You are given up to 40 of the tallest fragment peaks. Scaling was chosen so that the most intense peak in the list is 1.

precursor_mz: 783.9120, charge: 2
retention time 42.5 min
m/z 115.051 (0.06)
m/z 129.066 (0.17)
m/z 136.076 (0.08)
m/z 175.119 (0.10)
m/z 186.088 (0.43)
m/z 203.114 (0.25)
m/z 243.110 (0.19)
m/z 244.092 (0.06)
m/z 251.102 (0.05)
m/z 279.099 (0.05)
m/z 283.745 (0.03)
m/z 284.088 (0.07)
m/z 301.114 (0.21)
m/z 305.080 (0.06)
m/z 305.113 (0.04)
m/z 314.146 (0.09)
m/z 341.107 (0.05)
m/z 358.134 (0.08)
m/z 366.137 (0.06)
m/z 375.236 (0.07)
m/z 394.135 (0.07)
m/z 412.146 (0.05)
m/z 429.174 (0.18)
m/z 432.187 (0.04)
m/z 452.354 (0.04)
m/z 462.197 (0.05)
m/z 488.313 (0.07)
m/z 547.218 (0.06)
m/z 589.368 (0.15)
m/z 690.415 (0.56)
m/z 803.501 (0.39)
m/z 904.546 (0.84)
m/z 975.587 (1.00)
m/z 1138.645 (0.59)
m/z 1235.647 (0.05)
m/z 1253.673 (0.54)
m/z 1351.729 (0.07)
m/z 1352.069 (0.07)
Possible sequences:
#1 AGGQDYATITTLTVR - 99%
Explained intensity: 84%
Fragment matches: 115.051 int(GG), 129.066 b2, 136.076 imm Y, 175.119 y1, 186.088 b3, 243.110 int(GGQ), 244.092 int(QD), 251.102 int(DY-CO), 279.099 int(DY), 301.114 int(GQD), 314.146 b4, 358.134 int(GGQD), 375.236 y3, 412.146 b5-NH3, 429.174 b5, 589.368 y5, 690.415 y6, 803.501 y7, 904.546 y8, 975.587 y9, 1138.645 y10, 1253.673 y11

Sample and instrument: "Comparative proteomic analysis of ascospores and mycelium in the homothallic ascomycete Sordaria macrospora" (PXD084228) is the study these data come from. Biological source: Sordaria macrospora. Sample details: genotype: wild type; medium: SWG medium. Proteolysis: trypsin. Acquired on Q Exactive HF with HCD.